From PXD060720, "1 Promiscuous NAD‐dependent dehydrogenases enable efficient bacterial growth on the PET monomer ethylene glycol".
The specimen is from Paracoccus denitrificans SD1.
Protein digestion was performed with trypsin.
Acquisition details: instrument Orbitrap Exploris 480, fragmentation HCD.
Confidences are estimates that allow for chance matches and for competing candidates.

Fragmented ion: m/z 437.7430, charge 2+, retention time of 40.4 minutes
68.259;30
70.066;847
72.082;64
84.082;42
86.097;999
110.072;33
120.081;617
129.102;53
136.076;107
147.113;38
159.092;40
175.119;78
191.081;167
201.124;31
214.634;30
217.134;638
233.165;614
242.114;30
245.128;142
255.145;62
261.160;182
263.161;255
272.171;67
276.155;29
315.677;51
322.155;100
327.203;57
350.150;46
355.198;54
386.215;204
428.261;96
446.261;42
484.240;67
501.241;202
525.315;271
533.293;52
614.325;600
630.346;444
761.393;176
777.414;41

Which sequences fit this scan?
LFLDNPR - 99%

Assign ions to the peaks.
Imm-L/I at 86.097; Imm-P at 70.066; Imm-F at 120.081; a2 at 233.165; y5 at 614.325; y3 at 386.215; y4 at 501.241; b2 at 261.160; y6 at 761.393; y1 at 175.119; y2 at 272.171; y2-NH3 at 255.145